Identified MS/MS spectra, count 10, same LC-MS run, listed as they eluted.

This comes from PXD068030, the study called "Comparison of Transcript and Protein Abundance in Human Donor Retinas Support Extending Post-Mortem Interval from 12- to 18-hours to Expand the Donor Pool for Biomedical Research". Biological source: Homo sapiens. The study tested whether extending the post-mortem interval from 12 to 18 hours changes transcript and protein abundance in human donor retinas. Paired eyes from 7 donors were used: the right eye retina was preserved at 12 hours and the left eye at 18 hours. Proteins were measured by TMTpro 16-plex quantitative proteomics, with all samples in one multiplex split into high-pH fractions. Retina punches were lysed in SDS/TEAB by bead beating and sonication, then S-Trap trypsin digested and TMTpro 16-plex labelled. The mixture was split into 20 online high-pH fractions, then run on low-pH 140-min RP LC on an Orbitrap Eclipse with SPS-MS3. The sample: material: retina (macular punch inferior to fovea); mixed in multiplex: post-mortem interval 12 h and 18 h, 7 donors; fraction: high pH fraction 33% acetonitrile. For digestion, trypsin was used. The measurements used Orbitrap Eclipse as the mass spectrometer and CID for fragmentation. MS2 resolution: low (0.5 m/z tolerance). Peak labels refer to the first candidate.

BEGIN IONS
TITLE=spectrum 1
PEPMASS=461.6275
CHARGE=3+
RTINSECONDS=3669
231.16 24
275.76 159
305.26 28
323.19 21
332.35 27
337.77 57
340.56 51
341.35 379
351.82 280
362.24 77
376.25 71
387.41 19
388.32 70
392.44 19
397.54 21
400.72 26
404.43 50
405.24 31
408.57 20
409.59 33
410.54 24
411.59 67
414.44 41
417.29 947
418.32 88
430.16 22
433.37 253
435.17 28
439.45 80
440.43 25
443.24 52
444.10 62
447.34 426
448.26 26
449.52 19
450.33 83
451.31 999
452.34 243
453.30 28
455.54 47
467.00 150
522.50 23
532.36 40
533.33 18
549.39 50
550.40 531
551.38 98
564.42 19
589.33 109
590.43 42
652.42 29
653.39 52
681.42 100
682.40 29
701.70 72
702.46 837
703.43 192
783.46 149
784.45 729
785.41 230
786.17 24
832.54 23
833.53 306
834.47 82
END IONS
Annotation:
  451.31 y1 +K(tmtpro)
  550.40 y2 +V
  275.76 y2^2
  681.42 y3 +M
  341.35 y3^2
  362.24 b1 +(tmtpro)-G
  589.33 b4 +LGG
  702.46 b5 +I
  351.82 b5^2
  833.53 b6 +M
  417.29 b6^2
  467.00 b7^2 +V
  433.37 y1-H2O
  447.34 a2
  452.34 y1+i
  551.38 y2+i
  590.43 b4+i
  682.40 y3+i
  703.43 b5+i
  834.47 b6+i
Rank 1: (tmtpro)-GLGGIMVK(tmtpro) 0.99
Monoisotopic mass: 1381.8612 Da

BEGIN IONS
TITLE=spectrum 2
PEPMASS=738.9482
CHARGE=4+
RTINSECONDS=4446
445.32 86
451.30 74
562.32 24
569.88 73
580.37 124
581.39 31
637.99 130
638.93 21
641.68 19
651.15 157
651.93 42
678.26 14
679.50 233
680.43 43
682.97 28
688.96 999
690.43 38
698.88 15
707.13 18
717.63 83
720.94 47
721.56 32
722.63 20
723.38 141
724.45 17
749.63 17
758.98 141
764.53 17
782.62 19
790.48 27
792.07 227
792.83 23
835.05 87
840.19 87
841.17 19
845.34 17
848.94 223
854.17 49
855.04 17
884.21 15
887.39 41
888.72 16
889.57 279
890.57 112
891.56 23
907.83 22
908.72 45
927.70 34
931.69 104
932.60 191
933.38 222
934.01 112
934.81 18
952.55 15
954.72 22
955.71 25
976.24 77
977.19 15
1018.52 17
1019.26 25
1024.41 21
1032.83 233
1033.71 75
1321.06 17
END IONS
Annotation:
  451.30 y1 +K(tmtpro)
  580.37 y2 +E
  679.50 y3 +V
  889.57 y5 +PL
  445.32 y5^2
  840.19 y9^2
  637.99 b8^2
  854.17 b9^2 +K(tmtpro)
  976.24 b11^2 +PF
  651.15 b11^3
  1032.83 b12^2 +I
  688.96 b12^3
  758.98 b14^3 +PL
  792.07 b15^3 +V
  835.05 b16^3 +E
  562.32 y2-H2O
  581.39 y2+i
  680.43 y3+i
  890.57 y5+i
Rank 1: (tmtpro)-LRNELQTDK(tmtpro)PFIPLVEK(tmtpro) 0.99
Monoisotopic mass: 2951.7630 Da

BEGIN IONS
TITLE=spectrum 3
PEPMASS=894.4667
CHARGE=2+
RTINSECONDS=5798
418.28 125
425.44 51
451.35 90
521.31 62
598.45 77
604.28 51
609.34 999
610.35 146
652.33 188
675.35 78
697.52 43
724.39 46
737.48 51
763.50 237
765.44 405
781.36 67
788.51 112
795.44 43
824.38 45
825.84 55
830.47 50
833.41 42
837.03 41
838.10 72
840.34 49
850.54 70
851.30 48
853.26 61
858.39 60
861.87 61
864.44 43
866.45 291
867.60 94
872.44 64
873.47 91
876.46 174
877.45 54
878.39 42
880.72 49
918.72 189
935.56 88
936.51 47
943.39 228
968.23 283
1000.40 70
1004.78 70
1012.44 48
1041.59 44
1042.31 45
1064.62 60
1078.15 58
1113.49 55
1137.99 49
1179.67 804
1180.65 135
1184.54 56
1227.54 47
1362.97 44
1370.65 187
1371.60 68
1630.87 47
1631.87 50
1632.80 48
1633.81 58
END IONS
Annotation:
  609.34 y5
  724.39 y6 +D
  1000.40 y8 +FE
  1113.49 y9 +L
  1184.54 y10 +A
  1370.65 y11 +W
  418.28 b1 +(tmtpro)-I
  604.28 b2 +W
  675.35 b3 +A
  788.51 b4 +L
  935.56 b5 +F
  1064.62 b6 +E
  1179.67 b7 +D
  610.35 y5+i
  936.51 b5+i
  1180.65 b7+i
  1371.60 y11+i
Rank 1: (tmtpro)-IWALFEDPYSSR 0.99
Monoisotopic mass: 1786.9215 Da

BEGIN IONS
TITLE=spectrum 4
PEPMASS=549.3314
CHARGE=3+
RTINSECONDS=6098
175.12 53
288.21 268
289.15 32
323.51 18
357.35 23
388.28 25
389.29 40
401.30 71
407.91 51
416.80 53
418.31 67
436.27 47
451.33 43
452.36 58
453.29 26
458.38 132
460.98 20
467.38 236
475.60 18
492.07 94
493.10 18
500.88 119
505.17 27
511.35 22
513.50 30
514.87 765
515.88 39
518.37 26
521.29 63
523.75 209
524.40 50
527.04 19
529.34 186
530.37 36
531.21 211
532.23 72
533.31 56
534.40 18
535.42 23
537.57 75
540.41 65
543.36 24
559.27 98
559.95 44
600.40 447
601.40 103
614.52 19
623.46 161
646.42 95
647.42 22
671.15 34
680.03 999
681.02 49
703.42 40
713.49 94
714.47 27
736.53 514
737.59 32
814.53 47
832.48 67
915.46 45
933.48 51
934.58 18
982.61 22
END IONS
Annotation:
  175.12 y1 +R
  288.21 y2 +I
  401.30 y3 +L
  529.34 y4 +Q
  600.40 y5 +A
  713.49 y6 +L
  357.35 y6^2
  814.53 y7 +T
  407.91 y7^2
  500.88 y9^2 +GE
  646.42 b3 +(tmtpro)-DLL
  703.42 b4 +G
  832.48 b5 +E
  933.48 b6 +T
  467.38 b6^2
  523.75 b7^2 +L
  559.27 b8^2 +A
  623.46 b9^2 +Q
  680.03 b10^2 +L
  736.53 b11^2 +I
  511.35 y4-H2O
  982.61 y9-H2O
  458.38 b6-H2O^2
  514.87 b7-H2O^2
  530.37 y4+i
  601.40 y5+i
  647.42 b3+i
  714.47 y6+i
  934.58 b6+i
Rank 1: (tmtpro)-DLLGETLAQLIR 0.99
Monoisotopic mass: 1644.9735 Da

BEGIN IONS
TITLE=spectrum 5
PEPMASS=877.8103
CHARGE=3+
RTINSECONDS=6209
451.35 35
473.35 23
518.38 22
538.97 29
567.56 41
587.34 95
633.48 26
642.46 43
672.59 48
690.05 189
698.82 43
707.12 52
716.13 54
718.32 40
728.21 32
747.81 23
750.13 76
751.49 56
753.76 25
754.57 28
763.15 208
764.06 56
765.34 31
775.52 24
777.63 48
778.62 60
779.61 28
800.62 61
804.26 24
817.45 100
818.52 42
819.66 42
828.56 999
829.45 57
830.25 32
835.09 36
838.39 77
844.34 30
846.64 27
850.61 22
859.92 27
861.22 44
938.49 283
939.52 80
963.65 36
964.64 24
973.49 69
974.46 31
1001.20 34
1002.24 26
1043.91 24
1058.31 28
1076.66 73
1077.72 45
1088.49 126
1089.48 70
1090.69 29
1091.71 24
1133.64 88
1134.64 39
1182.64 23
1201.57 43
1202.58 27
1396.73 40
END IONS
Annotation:
  518.38 y4
  973.49 y8
  1088.49 y9 +D
  1201.57 y10 +I
  835.09 y15^2
  963.65 b6
  1076.66 b7 +L
  1133.64 b8 +G
  964.64 b6+i
  974.46 y8+i
  1077.72 b7+i
  1089.48 y9+i
  1134.64 b8+i
  1202.58 y10+i
Rank 1: (tmtpro)-ELMVSVLGPLSIDPNMLNTQR 0.90
Monoisotopic mass: 2630.4096 Da

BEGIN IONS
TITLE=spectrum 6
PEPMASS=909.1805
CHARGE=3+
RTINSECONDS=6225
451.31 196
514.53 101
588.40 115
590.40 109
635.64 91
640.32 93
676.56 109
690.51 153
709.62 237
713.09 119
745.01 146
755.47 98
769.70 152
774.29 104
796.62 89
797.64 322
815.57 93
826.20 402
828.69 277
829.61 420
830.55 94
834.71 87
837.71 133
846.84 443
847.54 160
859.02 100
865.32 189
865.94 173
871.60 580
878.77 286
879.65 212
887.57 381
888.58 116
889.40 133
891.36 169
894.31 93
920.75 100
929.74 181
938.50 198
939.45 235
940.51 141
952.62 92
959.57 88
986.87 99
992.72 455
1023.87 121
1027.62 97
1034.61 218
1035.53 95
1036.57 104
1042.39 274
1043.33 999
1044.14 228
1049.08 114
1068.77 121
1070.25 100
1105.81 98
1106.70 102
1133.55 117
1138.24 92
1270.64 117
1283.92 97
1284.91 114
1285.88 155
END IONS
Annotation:
  451.31 y1 +K(tmtpro)
  588.40 y2 +H
  959.57 y5 +LEE
  1106.70 y6 +F
  1068.77 y15^2
  590.40 b3 +(tmtpro)-IAT
  815.57 b5 +PQ
  1027.62 b7 +IV
  709.62 b10^2 +INY
  745.01 b11^2 +A
  1138.24 b17^2
Rank 1: (tmtpro)-IATPQIVINYAMFLEEHK(tmtpro) 0.90
Monoisotopic mass: 2724.5170 Da

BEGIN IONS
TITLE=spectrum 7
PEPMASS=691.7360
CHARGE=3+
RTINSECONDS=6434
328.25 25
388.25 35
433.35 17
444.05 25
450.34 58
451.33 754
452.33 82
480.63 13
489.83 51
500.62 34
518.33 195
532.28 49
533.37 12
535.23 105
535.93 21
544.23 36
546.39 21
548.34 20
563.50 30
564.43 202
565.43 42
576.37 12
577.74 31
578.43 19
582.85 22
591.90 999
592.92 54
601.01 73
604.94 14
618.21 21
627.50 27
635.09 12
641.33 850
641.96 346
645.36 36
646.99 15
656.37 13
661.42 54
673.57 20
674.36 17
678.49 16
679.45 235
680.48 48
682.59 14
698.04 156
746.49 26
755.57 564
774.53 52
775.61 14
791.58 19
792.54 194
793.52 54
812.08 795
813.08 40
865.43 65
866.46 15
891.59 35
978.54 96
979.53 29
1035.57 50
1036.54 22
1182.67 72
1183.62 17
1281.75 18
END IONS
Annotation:
  451.33 y1 +K(tmtpro)
  564.43 y2 +L
  679.45 y3 +D
  792.54 y4 +L
  891.59 y5 +V
  535.23 b2 +(tmtpro)-TE
  865.43 b5 +C(cam)GL
  978.54 b6 +L
  489.83 b6^2
  1035.57 b7 +G
  518.33 b7^2
  1182.67 b8 +F
  591.90 b8^2
  1281.75 b9 +V
  641.33 b9^2
  698.04 b10^2 +L
  755.57 b11^2 +D
  812.08 b12^2 +L
  546.39 y2-H2O
  774.53 y4-H2O
  582.85 b8-H2O^2
  746.49 b11-H2O^2
  452.33 y1+i
  565.43 y2+i
  680.48 y3+i
  775.61 y4-H2O+i
  793.52 y4+i
  866.46 b5+i
  979.53 b6+i
  1036.54 b7+i
  1183.62 b8+i
Rank 1: (tmtpro)-TEC(cam)GLLGFVLDLK(tmtpro) 0.99
Monoisotopic mass: 2072.1837 Da

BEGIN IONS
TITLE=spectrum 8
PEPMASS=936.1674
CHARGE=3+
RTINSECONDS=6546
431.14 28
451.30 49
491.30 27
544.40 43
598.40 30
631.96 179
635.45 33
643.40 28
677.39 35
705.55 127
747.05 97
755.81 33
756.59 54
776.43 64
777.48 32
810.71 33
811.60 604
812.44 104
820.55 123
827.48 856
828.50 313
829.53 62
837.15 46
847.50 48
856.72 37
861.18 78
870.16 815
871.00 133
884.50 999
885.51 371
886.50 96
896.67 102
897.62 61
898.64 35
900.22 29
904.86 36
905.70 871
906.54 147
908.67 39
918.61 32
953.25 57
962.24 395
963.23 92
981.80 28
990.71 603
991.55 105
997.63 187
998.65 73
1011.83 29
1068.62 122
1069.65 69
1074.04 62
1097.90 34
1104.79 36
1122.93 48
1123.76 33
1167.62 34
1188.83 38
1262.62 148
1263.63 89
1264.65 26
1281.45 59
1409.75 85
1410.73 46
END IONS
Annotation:
  431.14 y4
  544.40 y5 +L
  643.40 y6 +V
  827.48 y8 +PS
  884.50 y9 +G
  997.63 y10 +I
  1068.62 y11 +A
  1167.62 y12 +V
  491.30 b1 +(tmtpro)-W
  677.39 b2 +W
  776.43 b3 +V
  847.50 b4 +A
  1262.62 b8
  631.96 b8^2
  1409.75 b9 +F
  705.55 b9^2
  820.55 b11^2 +TE
  870.16 b12^2 +V
  905.70 b13^2 +A
  962.24 b14^2 +I
  990.71 b15^2 +G
  1188.83 b19^2
  811.60 b11-H2O^2
  896.67 b13-H2O^2
  777.48 b3+i
  828.50 y8+i
  885.51 y9+i
  998.65 y10+i
  1069.65 y11+i
  1263.63 b8+i
  1410.73 b9+i
Rank 1: (tmtpro)-WWVADSNVFTEVAIGPSVLNAAR 0.99
Monoisotopic mass: 2805.4775 Da

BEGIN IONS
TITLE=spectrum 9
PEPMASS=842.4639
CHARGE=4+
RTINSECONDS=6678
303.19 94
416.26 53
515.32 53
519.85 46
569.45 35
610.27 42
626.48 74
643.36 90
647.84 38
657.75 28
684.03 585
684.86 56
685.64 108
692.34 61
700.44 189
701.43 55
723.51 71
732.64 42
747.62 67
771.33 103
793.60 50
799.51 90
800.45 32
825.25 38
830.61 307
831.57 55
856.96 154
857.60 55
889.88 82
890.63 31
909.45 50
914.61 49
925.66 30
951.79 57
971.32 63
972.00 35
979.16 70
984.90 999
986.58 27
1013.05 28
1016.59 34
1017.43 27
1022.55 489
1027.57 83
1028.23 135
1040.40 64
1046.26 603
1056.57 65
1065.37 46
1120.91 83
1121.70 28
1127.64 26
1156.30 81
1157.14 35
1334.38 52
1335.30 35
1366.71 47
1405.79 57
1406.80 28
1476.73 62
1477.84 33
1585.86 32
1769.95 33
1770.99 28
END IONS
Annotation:
  303.19 y3 +AGR
  416.26 y4 +L
  515.32 y5 +V
  643.36 y6 +Q
  700.44 y7 +G
  799.51 y8 +V
  1056.57 y10 +QE
  1127.64 y11 +A
  610.27 b3 +(tmtpro)-HPA
  723.51 b4 +L
  569.45 b8^2
  1366.71 b10 +ND
  684.03 b10^2
  732.64 b11^2 +P
  830.61 b13^2 +PV
  914.61 b15^2 +PA
  1027.57 b17^2 +LL
  1120.91 b18^2 +W
  1334.38 b22^2
  1405.79 y27-H2O^2
  1156.30 b19^2 or y22-H2O^2
  701.43 y7+i
  800.45 y8+i
Rank 1: (tmtpro)-HPALPAM(ox)VNDPPVPALLWAQEVGQVLAGR 0.99
Monoisotopic mass: 3365.8243 Da

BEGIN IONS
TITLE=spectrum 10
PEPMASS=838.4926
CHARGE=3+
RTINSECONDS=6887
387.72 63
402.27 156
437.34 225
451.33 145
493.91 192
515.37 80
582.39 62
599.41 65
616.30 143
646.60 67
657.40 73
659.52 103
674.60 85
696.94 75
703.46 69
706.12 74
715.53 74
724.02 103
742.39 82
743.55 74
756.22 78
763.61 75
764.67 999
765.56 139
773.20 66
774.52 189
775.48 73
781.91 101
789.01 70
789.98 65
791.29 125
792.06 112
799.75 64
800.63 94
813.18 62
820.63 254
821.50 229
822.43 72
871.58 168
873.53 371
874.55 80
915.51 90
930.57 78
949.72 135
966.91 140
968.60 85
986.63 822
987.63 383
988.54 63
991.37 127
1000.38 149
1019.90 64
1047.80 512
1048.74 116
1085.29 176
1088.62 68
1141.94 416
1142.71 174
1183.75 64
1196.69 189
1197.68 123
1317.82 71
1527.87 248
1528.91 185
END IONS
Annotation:
  402.27 y4
  515.37 y5 +L
  616.30 y6 +T
  715.53 y7 +V
  915.51 y9 +AE
  1196.69 y12 +PAL
  1527.87 y15 +PFS
  764.67 y15^2
  703.46 b4
  774.52 b5 +A
  387.72 b5^2
  873.53 b6 +V
  437.34 b6^2
  986.63 b7 +L
  493.91 b7^2
  1317.82 b10 +PFS
  659.52 b10^2
  949.72 b16^2
  1000.38 b17^2 +T
  1085.29 b19^2 +LG
  1141.94 b20^2 +I
  968.60 b7-H2O
  991.37 b17-H2O^2
  1047.80 b18-H2O^2
  775.48 b5+i
  874.55 b6+i
  987.63 b7+i
  1197.68 y12+i
  1528.91 y15+i
Rank 1: (tmtpro)-VLGEAVLPFSPALAEVTLGIGR 0.90
Monoisotopic mass: 2512.4590 Da